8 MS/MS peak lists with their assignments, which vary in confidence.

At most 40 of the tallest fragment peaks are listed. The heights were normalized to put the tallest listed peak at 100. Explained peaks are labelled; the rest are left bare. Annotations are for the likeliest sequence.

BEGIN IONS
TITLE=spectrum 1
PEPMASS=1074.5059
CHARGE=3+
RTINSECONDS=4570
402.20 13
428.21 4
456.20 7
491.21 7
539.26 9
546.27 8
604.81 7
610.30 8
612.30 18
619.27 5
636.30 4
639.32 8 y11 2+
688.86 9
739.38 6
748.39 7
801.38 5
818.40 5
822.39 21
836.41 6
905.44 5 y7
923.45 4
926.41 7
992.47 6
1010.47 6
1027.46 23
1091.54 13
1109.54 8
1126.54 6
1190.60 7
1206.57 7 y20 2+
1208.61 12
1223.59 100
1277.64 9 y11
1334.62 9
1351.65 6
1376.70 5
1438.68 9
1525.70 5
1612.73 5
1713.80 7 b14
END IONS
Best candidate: VC[+57.0215]NYGLTFTQKWNTDNTLGTEISWENK isolated at M+2
Match probability: 0.50

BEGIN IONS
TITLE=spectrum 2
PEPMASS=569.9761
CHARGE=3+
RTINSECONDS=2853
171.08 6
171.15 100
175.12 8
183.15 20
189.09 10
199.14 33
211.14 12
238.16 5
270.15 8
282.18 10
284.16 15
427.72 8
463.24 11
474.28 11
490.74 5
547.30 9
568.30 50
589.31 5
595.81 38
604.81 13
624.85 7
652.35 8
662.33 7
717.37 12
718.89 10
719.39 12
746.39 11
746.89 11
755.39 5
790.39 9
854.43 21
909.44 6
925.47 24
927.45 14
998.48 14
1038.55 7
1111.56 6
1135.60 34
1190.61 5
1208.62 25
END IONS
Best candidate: none found

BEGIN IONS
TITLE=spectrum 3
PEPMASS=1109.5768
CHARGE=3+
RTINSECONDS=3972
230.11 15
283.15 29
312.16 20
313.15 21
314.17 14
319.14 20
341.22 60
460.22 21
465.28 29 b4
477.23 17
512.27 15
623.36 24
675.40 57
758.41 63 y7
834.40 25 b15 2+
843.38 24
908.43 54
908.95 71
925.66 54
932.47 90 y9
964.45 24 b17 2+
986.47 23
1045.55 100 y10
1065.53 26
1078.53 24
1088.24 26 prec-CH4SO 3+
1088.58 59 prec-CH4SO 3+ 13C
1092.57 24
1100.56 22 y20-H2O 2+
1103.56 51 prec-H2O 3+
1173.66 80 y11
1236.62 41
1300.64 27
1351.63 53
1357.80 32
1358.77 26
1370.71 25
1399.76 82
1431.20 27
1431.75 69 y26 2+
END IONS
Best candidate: IITHPNFN[+0.9840]GNTLDNDIM[+15.9949]LIKLSSPATLNSR
Match probability: 0.30
Also possible: IITHPNFNGN[+0.9840]TLDNDIM[+15.9949]LIKLSSPATLNSR, 0.05; IITHPN[+0.9840]FNGNTLDNDIM[+15.9949]LIKLSSPATLNSR, 0.05; IITHPNFNGNTLDN[+0.9840]DIM[+15.9949]LIKLSSPATLNSR, 0.05
Localization is not certain.

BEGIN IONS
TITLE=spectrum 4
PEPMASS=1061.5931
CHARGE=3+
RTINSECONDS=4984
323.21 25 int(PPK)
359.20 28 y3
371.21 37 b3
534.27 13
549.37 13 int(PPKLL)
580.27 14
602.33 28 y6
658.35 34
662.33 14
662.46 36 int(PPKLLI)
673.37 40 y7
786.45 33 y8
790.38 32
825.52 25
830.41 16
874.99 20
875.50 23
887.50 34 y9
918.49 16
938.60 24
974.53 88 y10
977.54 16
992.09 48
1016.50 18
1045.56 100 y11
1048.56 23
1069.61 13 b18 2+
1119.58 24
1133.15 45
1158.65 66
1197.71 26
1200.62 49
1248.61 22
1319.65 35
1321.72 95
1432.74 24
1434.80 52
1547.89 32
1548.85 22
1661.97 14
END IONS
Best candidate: LAWFQQ[+0.9840]KPGQPPKLLIYKASTLASGVPSR
Match probability: 0.35
Also possible: LAWFQ[+0.9840]QKPGQPPKLLIYKASTLASGVPSR, 0.30; LAWFQQKPGQ[+0.9840]PPKLLIYKASTLASGVPSR, 0.20; LAWFQQKPGQPPKLLIYKASTLASGVPSR isolated at M+1, 0.05
The 1 Da shift has two readings: isotope or deamidation.

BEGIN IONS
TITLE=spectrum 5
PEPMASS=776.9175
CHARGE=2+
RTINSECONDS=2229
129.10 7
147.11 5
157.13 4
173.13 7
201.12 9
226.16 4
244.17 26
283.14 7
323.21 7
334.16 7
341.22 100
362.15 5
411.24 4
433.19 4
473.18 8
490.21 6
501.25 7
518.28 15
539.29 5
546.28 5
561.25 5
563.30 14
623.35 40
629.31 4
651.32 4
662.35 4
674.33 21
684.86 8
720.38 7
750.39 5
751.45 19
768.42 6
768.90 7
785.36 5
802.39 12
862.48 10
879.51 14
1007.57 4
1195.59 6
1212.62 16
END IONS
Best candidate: none found

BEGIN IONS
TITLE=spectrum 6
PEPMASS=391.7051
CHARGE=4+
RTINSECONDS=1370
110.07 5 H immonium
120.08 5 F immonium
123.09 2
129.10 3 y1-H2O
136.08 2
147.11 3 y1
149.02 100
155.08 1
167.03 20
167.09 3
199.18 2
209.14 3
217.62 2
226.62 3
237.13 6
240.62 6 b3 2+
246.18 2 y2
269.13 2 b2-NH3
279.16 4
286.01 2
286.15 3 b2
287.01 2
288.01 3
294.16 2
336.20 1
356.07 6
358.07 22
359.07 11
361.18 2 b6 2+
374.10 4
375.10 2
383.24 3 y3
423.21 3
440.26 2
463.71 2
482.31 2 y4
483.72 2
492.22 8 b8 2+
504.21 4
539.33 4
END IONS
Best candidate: ERH[+57.0215]PGSFDVVHVK
Match probability: 0.40
Also possible: ERHPGSFDVVH[+57.0215]VK, 0.25; ERHPGSFD[+57.0215]VVHVK, 0.05
Localization is not certain.

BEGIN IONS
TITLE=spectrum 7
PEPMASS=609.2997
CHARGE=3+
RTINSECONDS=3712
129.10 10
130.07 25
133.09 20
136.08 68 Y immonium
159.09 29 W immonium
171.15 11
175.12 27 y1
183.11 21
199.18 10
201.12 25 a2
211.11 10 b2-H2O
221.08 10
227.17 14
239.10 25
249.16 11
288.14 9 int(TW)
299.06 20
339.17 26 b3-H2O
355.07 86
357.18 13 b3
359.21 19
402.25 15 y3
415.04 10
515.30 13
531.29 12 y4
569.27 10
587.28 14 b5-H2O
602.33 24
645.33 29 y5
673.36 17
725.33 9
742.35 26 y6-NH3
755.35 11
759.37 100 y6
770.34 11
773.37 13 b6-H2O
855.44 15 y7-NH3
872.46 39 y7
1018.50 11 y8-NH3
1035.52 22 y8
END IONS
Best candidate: EVQFTWYINNEQVR
Match probability: 0.99
PTMs: none | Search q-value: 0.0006 | Peptide ends: one end was not made by the enzyme

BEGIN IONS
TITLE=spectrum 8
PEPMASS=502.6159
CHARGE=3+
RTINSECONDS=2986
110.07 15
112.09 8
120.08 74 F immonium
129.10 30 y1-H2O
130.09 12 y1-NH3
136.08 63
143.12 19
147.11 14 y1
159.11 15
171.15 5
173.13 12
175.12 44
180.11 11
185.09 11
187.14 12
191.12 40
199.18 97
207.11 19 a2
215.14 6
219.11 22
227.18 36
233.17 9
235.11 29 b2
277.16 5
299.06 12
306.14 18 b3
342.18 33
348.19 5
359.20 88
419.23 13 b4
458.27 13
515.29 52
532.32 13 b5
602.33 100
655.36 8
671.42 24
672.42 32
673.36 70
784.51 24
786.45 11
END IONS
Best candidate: SFALLSGQLNTLNK
Match probability: 0.80

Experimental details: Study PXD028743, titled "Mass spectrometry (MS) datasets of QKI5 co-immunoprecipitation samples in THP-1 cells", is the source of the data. Sample species: Homo sapiens. Sample details: strain: THP-1; material: nuclear lysate; treatment: anti-QKI5 immunoprecipitation. Proteolysis was carried out with trypsin. Note that the data were acquired on Q Exactive with HCD fragmentation.